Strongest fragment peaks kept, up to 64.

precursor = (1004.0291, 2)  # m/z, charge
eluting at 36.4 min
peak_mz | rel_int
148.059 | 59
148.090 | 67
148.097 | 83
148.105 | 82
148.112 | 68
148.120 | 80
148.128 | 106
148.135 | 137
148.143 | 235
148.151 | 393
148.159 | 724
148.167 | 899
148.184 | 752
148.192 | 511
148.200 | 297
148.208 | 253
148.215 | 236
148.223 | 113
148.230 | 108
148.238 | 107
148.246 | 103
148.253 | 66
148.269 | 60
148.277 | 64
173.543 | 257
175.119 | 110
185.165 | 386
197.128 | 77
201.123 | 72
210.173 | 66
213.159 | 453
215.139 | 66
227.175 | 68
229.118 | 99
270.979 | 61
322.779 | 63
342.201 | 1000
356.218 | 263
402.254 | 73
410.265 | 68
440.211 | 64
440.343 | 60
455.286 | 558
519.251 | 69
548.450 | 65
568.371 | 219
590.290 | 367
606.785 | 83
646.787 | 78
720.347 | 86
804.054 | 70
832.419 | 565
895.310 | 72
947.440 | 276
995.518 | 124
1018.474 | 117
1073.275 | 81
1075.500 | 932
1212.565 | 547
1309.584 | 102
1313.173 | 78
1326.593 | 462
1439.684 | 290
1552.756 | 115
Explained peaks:
175.119  y1
519.251  y4
590.290  y5
832.419  y7
947.440  y8
1018.474  y9
1075.500  y10
1212.565  y11
606.785  y11^2
1326.593  y12
1439.684  y13
720.347  y13^2
1552.756  y14
213.159  b2
342.201  b3
455.286  b4
568.371  b5
1309.584  y12-NH3
185.165  a2
995.518  p-NH3^2
201.123  internal VE-CO
227.175  internal IL
229.118  internal VE
356.218  internal EIL
Peptide call: IVEILLNHGADIEAQSER
Confidence: 99%
Could also be: none
Mods: none | Chemical formula: C86H143N25O30 | Explained intensity: 52% | Backbone bonds with an ion: 13 of 17 | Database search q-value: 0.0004 | Order not fixed by the main ion series: I1-V2, I12-E13, Q15-E17

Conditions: The proteins underwent trypsin digestion. The instrument used was Orbitrap Fusion.